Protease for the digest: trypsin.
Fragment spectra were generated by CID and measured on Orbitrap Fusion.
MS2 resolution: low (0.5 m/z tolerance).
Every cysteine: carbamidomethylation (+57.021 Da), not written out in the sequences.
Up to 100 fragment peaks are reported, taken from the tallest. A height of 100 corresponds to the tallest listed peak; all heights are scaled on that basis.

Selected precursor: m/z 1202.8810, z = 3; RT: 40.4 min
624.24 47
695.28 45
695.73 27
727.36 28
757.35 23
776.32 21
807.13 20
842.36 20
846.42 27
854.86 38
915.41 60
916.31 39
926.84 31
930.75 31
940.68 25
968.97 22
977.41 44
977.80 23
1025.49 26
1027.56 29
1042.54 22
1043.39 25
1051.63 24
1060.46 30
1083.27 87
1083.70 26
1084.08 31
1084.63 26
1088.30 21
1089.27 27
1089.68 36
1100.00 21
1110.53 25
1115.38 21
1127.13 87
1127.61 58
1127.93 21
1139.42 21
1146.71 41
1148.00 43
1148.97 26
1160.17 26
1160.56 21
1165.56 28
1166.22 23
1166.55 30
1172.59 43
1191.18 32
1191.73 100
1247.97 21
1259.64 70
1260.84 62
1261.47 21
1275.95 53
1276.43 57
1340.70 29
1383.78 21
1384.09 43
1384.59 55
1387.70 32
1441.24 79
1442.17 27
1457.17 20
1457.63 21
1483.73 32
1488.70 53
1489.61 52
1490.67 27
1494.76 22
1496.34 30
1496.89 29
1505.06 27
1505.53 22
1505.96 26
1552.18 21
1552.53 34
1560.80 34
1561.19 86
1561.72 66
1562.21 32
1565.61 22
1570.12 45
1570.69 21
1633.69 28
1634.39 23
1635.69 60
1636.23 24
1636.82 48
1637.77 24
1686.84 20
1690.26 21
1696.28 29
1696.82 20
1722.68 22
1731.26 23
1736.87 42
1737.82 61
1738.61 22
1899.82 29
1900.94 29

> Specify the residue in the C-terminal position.
Lysine, symbol K.

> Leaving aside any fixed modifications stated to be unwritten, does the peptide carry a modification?
No, none to report.

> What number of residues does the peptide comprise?
The peptide has 31 residues.

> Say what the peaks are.
624.24  y5
695.28  y6
915.41  y8
1043.39  y9
1172.59  y10
1259.64  y11
1387.70  y12
1488.70  y13
1635.69  y14
1736.87  y15
1899.82  y16
1083.27  y18++
1148.00  y19++
1275.95  y22++
1384.09  y24++
1505.06  y26++
1633.69  y28++
1089.27  y28+++
1690.26  y29++
1127.13  y29+++
1160.17  y30+++
727.36  b6
854.86  b15++
1060.46  b18++
1110.53  b19++
1025.49  y9-H2O
1561.72  b14-H2O
1165.56  b20-H2O++
916.31  y8 M+1
1260.84  y11 M+1
1489.61  y13 M+1
1900.94  y16 M+1

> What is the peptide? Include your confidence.
EVLKQENSEGAQEHQYTFTQSEQGYAYENAK (high, 99%)

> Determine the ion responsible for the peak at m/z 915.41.
The peak at m/z 915.41 comes from y8, that is, the last 8 residues (GYAYENAK), charge 1+.